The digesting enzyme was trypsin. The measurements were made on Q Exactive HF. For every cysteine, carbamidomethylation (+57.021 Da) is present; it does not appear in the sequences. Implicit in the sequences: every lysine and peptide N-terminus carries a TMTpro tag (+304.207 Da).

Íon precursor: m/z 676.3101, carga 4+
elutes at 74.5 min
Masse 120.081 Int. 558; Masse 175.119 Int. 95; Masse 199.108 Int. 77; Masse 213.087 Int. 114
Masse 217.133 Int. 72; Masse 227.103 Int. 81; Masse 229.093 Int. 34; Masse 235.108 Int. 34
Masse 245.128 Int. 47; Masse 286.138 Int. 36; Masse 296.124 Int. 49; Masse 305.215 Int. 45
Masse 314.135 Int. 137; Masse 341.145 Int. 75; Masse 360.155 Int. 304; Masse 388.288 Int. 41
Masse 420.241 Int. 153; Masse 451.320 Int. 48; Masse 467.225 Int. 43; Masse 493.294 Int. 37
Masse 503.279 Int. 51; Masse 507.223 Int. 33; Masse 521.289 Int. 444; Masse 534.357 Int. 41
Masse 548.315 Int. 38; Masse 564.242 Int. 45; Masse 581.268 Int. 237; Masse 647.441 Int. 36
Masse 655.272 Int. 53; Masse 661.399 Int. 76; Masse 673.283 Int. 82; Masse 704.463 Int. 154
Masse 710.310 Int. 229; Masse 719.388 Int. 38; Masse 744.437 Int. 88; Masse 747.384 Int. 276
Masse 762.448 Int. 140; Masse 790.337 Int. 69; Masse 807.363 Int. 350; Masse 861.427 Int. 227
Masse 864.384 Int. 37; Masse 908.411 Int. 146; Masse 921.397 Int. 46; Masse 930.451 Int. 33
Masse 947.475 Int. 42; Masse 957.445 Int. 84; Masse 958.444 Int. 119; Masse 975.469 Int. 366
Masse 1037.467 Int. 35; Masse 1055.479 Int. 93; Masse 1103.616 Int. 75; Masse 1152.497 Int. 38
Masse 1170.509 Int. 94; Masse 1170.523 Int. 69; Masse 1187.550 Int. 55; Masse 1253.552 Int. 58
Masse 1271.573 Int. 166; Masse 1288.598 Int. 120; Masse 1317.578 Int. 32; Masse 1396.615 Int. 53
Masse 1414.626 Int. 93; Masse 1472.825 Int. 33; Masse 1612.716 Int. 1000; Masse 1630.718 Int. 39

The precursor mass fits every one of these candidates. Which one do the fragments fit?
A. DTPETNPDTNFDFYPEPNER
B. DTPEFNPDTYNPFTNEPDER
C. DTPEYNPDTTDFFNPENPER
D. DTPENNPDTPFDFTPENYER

Selected: D, DTPENNPDTPFDFTPENYER. Per candidate, the matched b and y ions number 4 for A, 4 for B, 4 for C and 19 for D.

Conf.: near certain
Identified fragments: imm F (120.081) | y1+ (175.119) | int. TP (199.108) | int. PD (213.087) | int. PF-CO (217.133) | int. PE (227.103) | int. NN (229.093) | int. PF (245.128) | int. PDT-H2O (296.124) | cleaved tag (305.215) | int. PDT (314.135) | int. PEN (341.145) | int. PFD (360.155) | b1+ (420.241) | y3+ (467.225) | a2+ (493.294) | b2-H2O+ (503.279) | int. PFDF (507.223) | b2+ (521.289) | y4-NH3+ (564.242) | y4+ (581.268) | int. PDTPFD (673.283) | y5+ (710.310) | a4+ (719.388) | b4+ (747.384) | y6-NH3+ (790.337) | y6+ (807.363) | b5+ (861.427) | y14++ (864.384) | y7+ (908.411) | y15++ (921.397) | a6+ (947.475) | b6-NH3+ (958.444) | b6+ (975.469) | y8-H2O+ (1037.467) | y8+ (1055.479) | y9-H2O+ (1152.497) | y9+ (1170.509) | b8-NH3+ (1170.523) | b8+ (1187.550) | b9-NH3+ (1271.573) | b9+ (1288.598) | y10+ (1317.578) | y11-H2O+ (1396.615) | y11+ (1414.626)